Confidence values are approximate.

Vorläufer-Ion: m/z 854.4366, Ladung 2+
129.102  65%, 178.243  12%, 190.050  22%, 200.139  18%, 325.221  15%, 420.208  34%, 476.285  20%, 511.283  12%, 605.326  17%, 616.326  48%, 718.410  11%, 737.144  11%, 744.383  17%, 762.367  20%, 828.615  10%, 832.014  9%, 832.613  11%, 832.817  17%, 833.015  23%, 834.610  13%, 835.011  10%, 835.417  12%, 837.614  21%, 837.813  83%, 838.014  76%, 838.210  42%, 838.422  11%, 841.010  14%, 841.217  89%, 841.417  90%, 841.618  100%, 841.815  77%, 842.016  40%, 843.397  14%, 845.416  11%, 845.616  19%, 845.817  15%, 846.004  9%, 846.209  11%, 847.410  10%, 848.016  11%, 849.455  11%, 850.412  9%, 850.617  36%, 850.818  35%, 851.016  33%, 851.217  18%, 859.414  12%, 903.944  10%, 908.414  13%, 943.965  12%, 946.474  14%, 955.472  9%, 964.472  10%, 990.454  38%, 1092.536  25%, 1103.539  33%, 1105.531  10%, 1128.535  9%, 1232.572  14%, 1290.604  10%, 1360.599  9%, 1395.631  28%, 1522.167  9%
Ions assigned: 420.208 is y4, 616.326 is y6, 744.383 is y8, 859.414 is y9, 990.454 is y10, 1103.539 is y11, 1232.572 is y12, 1395.631 is y13, 762.367 is y14++, 476.285 is b4, 605.326 is b5, 718.410 is b6, 849.455 is b7, 964.472 is b8, 1092.536 is b10, 841.417 is y9-H2O, 946.474 is b8-H2O, 845.416 is parent-H2O++, 325.221 is PVK internal, 511.283 is PVKGE internal
Peptide candidates:
* IAKYEIMDGAPVKGES (confidence 99%)
Chemical formula: C75H122N18O25S | Intensity explained: 30% | Cleavages seen: 9 of 15 | Protein: Vacuolar protein sorting-associated protein 26A (VPS26A, O75436) | Position in protein: 230-245 | Measured neutral mass: 1706.859 Da | Order taken from the database: I1-A2, G9-A10, P11-V12, K13-S16

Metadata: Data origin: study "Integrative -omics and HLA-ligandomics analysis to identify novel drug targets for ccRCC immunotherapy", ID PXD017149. The material is from Homo sapiens. Conditions of this sample: material: tumor tissue; clinical group: clear cell renal cell carcinoma; extract: HLA class II peptides (Tü39 and L243 immunoprecipitation). These are peptides measured without any protease digest. Setup: LTQ Orbitrap, HCD.